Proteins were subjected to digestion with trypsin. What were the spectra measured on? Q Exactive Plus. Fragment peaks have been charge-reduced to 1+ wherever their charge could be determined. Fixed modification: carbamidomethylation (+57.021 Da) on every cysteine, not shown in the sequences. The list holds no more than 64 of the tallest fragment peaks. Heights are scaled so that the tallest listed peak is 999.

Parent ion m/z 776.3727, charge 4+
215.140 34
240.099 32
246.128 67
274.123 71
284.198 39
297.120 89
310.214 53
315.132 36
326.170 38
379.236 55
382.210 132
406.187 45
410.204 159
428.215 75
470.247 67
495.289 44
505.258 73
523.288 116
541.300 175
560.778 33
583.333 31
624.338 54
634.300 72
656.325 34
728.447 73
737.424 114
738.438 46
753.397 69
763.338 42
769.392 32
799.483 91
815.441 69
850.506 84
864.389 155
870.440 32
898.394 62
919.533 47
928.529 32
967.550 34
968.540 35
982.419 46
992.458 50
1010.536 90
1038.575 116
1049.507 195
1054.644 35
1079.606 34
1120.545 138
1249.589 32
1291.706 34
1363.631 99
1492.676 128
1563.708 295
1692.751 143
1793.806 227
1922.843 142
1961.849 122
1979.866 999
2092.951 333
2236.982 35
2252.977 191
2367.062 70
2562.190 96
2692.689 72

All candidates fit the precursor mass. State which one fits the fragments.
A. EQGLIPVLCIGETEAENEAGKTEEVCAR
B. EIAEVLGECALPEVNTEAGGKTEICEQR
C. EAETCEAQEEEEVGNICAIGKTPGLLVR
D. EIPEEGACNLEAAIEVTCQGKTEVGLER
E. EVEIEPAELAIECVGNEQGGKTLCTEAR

(A)
The counts of b and y ions that match are 25 for A, 2 for B, 0 for C, 0 for D and 1 for E.

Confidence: 99%
Fragment ions: 406.187: y3; 505.258: y4; 634.300: y5; 763.338: y6; 864.389: y7; 1049.507: y9; 1120.545: y10; 560.778: y10^2; 1249.589: y11; 1363.631: y12; 1492.676: y13; 1563.708: y14; 1692.751: y15; 1793.806: y16; 1922.843: y17; 1979.866: y18; 2092.951: y19; 2252.977: y20; 2562.190: y23; 315.132: b3; 428.215: b4; 541.300: b5; 737.424: b7; 850.506: b8; 1010.536: b9; 1961.849: y18-H2O; 240.099: b2-H2O; 297.120: b3-H2O; 410.204: b4-H2O; 523.288: b5-H2O; 246.128: int. LC-CO; 274.123: int. LC; 284.198: int. GLI; 310.214: int. IPV; 470.247: int. PVLC; 583.333: int. PVLCI